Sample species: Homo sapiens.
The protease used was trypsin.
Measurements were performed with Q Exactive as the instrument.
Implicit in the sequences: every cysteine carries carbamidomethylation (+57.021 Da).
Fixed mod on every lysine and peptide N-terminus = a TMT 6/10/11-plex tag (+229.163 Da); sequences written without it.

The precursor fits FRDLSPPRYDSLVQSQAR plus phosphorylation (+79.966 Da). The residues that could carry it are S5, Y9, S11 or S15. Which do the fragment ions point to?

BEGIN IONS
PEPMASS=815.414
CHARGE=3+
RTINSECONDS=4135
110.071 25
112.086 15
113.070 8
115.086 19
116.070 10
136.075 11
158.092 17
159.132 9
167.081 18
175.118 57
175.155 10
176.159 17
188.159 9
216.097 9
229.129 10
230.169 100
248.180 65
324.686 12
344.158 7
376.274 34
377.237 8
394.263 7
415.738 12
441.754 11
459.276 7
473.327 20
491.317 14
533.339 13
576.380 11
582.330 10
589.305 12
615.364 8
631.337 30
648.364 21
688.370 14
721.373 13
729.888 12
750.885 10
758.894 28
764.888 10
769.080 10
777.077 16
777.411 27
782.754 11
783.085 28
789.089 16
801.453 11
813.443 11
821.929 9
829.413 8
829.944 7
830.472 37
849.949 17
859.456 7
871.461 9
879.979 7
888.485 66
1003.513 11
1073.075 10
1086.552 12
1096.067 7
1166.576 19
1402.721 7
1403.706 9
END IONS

Ion evidence (y13²⁺ at 758.894 and y10 at 1166.576) fits S5, not Y9. There is a fit between y13²⁺ at 758.894, y8 at 888.485 and y10 at 1166.576 and S5, and none between y13²⁺ at 758.894, y8 at 888.485 and y10 at 1166.576 and S11. Evidence: y6 at 688.370, y13²⁺ at 758.894 and y10 at 1166.576. Fits S5. Does not fit S15. FRDLS[+79.9663]PPRYDSLVQSQAR, modified at S5.

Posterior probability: 99%
Annotated peaks:
m/z 230.169: cleaved tag
m/z 888.485: y8
m/z 175.118: y1
m/z 830.472: b5-H3PO4
m/z 631.337: b3-NH3
m/z 783.085: p-H3PO4³⁺ M+1
m/z 758.894: y13²⁺
m/z 648.364: b3
m/z 1166.576: y10
m/z 849.949: y15-H3PO4²⁺
m/z 158.092: y1-NH3
m/z 112.086: immonium R-NH3
m/z 688.370: y6
m/z 533.339: b2
m/z 589.305: y5
m/z 729.888: b10-H3PO4²⁺
m/z 324.686: b3²⁺
m/z 415.738: b5-H3PO4²⁺
m/z 782.754: p-H3PO4³⁺
m/z 801.453: y7
m/z 1003.513: y9
m/z 136.075: immonium Y
m/z 229.129: y2-NH3
m/z 216.097: internal QS
m/z 871.461: y8-NH3
m/z 377.237: b1
m/z 344.158: internal QSQ
m/z 829.944: b12-H3PO4²⁺